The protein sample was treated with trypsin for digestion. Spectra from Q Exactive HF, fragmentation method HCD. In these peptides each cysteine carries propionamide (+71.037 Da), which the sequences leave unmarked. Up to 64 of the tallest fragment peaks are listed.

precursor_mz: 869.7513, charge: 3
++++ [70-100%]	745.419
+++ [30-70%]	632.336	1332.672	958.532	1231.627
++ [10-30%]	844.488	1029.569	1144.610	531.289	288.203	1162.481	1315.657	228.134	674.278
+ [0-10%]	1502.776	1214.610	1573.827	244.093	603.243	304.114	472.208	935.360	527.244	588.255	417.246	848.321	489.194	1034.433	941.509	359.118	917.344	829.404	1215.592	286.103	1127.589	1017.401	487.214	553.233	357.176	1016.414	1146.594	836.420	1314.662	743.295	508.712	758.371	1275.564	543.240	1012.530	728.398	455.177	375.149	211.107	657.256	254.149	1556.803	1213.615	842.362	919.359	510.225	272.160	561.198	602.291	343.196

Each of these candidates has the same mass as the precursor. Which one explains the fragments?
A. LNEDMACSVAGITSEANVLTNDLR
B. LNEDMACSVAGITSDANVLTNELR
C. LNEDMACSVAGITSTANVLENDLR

Selected: B, LNEDMACSVAGITSDANVLTNELR.

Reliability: confident
Ions assigned: 745.419: y6, 632.336: y5, 1332.672: y12, 958.532: y8, 1231.627: y11, 844.488: y7, 1029.569: y9, 531.289: y4, 288.203: y2, 1162.481: b11, 1315.657: y12-NH3, 228.134: b2, 674.278: b6, 1502.776: y14, 1214.610: y11-NH3, 1573.827: y15, 244.093: internal NE, 603.243: b5, 304.114: internal TSD, 472.208: b4, 935.360: b8, 417.246: y3, 848.321: b7, 1034.433: b9, 941.509: y8-NH3, 359.118: internal NED, 917.344: b8-H2O, 286.103: internal TSD-H2O, 1017.401: b9-NH3, 357.176: b3, 1016.414: b9-H2O, 1314.662: y12-H2O, 1275.564: b12, 1012.530: y9-NH3, 728.398: y6-NH3, 455.177: b4-NH3, 375.149: internal TSDA, 211.107: b2-NH3, 657.256: b6-NH3, 254.149: internal GIT-H2O, 1556.803: y15-NH3, 1213.615: y11-H2O, 272.160: internal GIT, 343.196: internal AGIT